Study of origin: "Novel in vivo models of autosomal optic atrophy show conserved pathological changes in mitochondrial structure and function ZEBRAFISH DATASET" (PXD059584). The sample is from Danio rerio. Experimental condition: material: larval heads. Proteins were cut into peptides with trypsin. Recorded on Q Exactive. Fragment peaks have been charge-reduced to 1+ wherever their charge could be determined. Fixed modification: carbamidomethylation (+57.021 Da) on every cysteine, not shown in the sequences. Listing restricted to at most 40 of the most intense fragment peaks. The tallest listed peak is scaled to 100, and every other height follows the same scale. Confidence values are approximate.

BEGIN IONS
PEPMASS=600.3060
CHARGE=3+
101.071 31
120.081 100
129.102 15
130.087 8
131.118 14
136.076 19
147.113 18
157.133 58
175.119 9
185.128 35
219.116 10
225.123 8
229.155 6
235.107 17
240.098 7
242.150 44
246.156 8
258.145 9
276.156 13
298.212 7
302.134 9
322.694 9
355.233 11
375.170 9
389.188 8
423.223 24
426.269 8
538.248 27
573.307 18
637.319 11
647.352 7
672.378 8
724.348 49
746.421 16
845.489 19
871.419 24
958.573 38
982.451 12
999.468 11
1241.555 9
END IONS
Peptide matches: {"ALLQM(ox)VQQFSVDFEK": "99%"}
Theoretical neutral mass: 1797.8971 Da; Explained intensity: 76%
Assignments: imm Q at 101.071; imm F at 120.081; y1-H2O at 129.102; y1-NH3 at 130.087; y1 at 147.113; a2 at 157.133; b2 at 185.128; internal FS at 235.107; internal LQ at 242.150; y2-H2O at 258.145; y2 at 276.156; b3 at 298.212; internal SVD at 302.134; internal LLQ at 355.233; internal QM(ox)V at 375.170; internal LQM(ox) at 389.188; y3 at 423.223; b4 at 426.269; y4 at 538.248; b5 at 573.307; y5 at 637.319; b6 at 672.378; y6 at 724.348; y7 at 871.419; y8-NH3 at 982.451; y8 at 999.468